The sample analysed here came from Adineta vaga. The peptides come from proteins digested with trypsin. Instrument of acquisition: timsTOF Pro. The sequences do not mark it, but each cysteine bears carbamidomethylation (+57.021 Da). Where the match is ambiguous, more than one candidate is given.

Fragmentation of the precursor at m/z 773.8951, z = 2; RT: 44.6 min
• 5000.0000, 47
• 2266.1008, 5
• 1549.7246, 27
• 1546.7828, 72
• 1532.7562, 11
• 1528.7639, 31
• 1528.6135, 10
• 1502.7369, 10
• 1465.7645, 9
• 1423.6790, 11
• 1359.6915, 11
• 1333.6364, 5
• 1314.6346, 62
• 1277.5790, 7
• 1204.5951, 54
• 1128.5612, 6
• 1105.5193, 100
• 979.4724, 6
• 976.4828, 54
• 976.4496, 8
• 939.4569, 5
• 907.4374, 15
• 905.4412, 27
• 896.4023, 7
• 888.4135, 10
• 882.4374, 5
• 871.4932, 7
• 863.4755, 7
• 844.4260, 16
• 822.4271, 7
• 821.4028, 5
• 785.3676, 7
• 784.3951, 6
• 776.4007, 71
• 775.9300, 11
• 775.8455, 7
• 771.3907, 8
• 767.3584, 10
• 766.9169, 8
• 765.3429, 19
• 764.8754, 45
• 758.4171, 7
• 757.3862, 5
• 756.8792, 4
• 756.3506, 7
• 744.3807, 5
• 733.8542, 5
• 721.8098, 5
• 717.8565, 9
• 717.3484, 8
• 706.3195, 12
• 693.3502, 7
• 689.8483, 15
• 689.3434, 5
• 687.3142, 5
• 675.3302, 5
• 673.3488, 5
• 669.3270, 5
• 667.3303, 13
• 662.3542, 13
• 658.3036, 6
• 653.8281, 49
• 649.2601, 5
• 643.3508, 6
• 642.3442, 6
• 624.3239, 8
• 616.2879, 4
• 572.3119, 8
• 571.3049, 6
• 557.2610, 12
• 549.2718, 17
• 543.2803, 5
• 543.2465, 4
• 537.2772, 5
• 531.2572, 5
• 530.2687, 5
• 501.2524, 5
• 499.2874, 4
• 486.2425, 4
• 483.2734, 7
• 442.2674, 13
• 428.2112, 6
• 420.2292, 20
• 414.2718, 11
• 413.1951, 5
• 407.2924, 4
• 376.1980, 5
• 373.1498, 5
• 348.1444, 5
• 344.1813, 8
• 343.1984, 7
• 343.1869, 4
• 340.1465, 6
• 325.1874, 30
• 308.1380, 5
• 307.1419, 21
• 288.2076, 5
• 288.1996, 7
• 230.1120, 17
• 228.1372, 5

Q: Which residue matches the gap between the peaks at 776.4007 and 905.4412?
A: The spacing comes out at 129.0405. That corresponds to glutamate (E), residue mass 129.0426.

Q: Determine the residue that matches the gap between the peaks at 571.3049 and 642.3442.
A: With a residue mass of 71.0371, alanine (A) matches the gap of 71.0393.

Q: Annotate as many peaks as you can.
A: int TQ (230.11); y2 (307.14); b3-H2O (325.19); b3 (343.20); a4 (414.27); y3 (420.23); b4 (442.27); y4-H2O (531.26); y4 (549.27); b5 (571.30); b6 (642.34); y5 (662.35); y12 2+ (717.35); y12 2+ isotope (717.86); b7 (771.39); y6 (776.40); y7-NH3 (888.41); y7 (905.44); y8 (976.48); y9 (1105.52); y10 (1204.60); y11-H2O (1314.63); precursor (1546.78)

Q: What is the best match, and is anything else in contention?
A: LTQVEAENLELCK (prob. 99%)